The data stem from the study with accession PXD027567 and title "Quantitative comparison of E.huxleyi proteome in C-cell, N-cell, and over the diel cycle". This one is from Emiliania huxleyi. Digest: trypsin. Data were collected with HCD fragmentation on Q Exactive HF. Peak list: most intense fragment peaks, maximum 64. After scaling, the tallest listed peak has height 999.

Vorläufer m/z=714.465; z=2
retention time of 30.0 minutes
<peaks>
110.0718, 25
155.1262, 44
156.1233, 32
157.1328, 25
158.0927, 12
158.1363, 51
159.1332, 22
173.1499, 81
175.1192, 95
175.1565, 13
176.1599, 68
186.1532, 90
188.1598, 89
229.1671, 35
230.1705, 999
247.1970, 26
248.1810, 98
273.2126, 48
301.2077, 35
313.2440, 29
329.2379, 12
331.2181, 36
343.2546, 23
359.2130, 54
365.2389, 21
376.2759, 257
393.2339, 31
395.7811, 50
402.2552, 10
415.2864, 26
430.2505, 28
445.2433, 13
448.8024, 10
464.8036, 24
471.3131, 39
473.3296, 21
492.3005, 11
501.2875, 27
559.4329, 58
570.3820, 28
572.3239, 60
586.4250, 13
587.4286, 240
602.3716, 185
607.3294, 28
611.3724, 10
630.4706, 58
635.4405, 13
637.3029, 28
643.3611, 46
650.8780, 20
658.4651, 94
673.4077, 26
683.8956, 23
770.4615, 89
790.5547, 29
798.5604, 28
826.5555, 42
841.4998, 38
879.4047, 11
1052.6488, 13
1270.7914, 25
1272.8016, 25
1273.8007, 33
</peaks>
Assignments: 230.1705 whole tag, 376.2759 y(1), 559.4329 a(1), 587.4286 b(1), 602.3716 y(3), 630.4706 a(2), 658.4651 b(2), 673.4077 y(4), 770.4615 y(5), 798.5604 a(4), 826.5555 b(4), 841.4998 y(6), 1052.6488 b(6)
Possible sequences:
1. (tmt)-K(tmt)APAPEK(tmt) | good, 95%
Formula: C57[13C]12H117N12[15N]3O16 | Calculated monoisotopic mass: 1426.9116 Da | Share of listed intensity explained: 55% | Backbone bonds with an ion: 5 of 6 | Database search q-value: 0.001 | Observed mass: 1426.915 Da